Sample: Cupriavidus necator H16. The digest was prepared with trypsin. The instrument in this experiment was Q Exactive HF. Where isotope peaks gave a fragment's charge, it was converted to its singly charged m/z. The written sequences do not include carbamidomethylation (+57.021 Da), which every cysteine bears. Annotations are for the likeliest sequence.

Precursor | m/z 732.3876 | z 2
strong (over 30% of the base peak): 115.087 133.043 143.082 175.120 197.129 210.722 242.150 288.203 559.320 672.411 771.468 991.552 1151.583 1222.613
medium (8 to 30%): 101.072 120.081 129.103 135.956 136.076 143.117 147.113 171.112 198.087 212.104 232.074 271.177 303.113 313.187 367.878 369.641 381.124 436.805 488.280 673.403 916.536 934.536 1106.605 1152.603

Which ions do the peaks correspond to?
- y1 +R, 175.12
- y2 +L, 288.20
- y4 +AE, 488.28
- y5 +A, 559.32
- y6 +L, 672.41
- y7 +V, 771.47
- y8 +Y, 934.54
- y9 +G, 991.55
- y10 +C, 1151.58
- y11 +A, 1222.61
- b2 +AA, 143.08
- b3 +V, 242.15
- b4 +A, 313.19
- y2-NH3, 271.18
- y8-H2O, 916.54
- a2, 115.09
- int. AV-CO, 143.12
- int. AV, 171.11
- int. AC, 232.07
- int. CGY, 381.12
- imm. C(cam), 133.04
- imm. Y, 136.08

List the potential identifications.
AAVACGYVLAAELR
Match confidence: very high, 99%